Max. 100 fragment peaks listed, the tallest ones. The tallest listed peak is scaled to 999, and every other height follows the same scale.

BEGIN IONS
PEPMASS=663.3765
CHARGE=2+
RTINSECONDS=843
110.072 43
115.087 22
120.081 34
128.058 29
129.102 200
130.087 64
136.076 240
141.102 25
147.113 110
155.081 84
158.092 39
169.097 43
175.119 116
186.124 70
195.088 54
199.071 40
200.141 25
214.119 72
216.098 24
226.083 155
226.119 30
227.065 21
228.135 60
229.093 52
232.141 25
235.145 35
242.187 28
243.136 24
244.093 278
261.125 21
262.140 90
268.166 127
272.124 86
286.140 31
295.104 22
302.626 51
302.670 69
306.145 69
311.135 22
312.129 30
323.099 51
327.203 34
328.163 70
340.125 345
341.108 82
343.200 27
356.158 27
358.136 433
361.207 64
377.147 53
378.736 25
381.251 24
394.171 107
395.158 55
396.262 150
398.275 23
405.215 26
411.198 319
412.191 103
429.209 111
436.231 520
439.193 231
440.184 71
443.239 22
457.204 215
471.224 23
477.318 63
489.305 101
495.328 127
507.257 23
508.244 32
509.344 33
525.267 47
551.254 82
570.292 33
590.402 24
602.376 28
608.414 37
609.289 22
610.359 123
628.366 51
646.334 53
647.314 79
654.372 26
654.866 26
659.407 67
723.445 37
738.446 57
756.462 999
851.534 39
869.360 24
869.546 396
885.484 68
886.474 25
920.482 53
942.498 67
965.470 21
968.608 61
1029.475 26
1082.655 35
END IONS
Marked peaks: 147.11 = y1 +K; 262.14 = y2 +D; 361.21 = y3 +V; 489.31 = y4 +K; 659.41 = y6 +GI; 756.46 = y7 +P; 378.74 = y7^2+; 869.55 = y8 +L; 968.61 = y9 +V; 1082.66 = y10 +N; 244.09 = b2 +EN; 358.14 = b3 +N; 457.20 = b4 +V; 570.29 = b5 +L; 129.10 = y1-H2O; 130.09 = y1-NH3; 343.20 = y3-H2O; 738.45 = y7-H2O; 851.53 = y8-H2O; 226.08 = b2-H2O; 227.07 = b2-NH3; 340.13 = b3-H2O; 341.11 = b3-NH3; 439.19 = b4-H2O; 440.18 = b4-NH3; 216.10 = a2; 429.21 = a4; 654.37 = parent-H2O^2+; 654.87 = parent-NH3^2+; 155.08 = int PG; 186.12 = int NV-CO; 214.12 = int NV; 229.09 = int NN; 242.19 = int IK; 268.17 = int LPG; 327.20 = int NVL; 328.16 = int NNV; 381.25 = int LPGI; 396.26 = int PGIK; 398.28 = int GIKV; 495.33 = int PGIKV; 610.36 = int PGIKVD
Proposed sequence: ENNVLPGIKVDK, probability 99%
Modified residues: none; Chemical formula: C58H100N16O19; Calculated monoisotopic mass: 1324.7351 Da; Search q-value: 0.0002; Protein match: Fructose-bisphosphate aldolase (LOC100825584, I1HUD0); Location: 95-106; Precursor neutral mass: 1324.738 Da; Residues the ladder does not order: E1-N2, G7-I8

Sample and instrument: Sample species: Brachypodium distachyon. Conditions of this sample: material: leaf; health: healthy; extract: co-immunoprecipitation eluate, in-gel trypsin digest. Protease used: trypsin. MS2 spectra: HCD, acquired on Q Exactive HF.